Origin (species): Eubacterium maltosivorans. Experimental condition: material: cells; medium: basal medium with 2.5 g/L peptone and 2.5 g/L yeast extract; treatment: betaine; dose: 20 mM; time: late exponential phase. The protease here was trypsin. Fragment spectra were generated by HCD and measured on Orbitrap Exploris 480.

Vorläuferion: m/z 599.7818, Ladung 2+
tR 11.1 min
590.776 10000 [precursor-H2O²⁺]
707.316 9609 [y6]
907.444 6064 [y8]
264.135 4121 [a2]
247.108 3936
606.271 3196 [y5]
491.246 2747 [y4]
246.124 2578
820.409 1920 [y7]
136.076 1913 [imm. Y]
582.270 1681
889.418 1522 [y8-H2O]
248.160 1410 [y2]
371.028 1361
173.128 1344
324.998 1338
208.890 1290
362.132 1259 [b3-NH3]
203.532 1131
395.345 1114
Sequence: QYSLTDDQTK
How sure: confident, 99%
Competing matches: none found
PTMs: none
Monoisotopic mass: 1197.5513 Da
Precursor error: -1.9 ppm
Bond coverage: 6 of 9
Organism: Eubacterium maltosivorans
Residues whose order the peaks leave open: Q1-Y2, D7-Q8, T9-K10